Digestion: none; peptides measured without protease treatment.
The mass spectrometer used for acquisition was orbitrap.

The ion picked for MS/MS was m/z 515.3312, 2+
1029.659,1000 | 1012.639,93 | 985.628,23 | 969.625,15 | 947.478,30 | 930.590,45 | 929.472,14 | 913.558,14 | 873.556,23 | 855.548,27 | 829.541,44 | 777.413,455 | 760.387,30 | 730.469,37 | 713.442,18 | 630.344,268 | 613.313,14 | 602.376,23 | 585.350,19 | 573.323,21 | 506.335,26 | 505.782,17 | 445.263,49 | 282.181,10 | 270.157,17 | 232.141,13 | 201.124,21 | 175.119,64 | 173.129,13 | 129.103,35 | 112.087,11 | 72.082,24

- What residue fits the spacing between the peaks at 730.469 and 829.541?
  Between the peaks lies a gap of 99.072, matching valine (V), for which the residue mass is 99.068.

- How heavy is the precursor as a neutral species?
  Result 1028.648 Da; calc: (m/z − 1.00728) × 2.

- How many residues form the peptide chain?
  Number of residues: 9.

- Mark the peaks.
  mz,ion
72.082,V immonium
112.087,R-NH3 immonium
173.129,a2
175.119,y1
201.124,b2
282.181,b3-H2O
585.350,y5-NH3
602.376,y5
713.442,y6-NH3
730.469,y6
829.541,y7
855.548,b8
913.558,y8-NH3
930.590,y8
1029.659,precursor

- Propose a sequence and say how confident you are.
  VTVKSAIRR
Probability: 99%
Also possible: none in contention

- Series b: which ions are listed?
  b2 and b8.

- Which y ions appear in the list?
  y1, y5, y6, y7 and y8.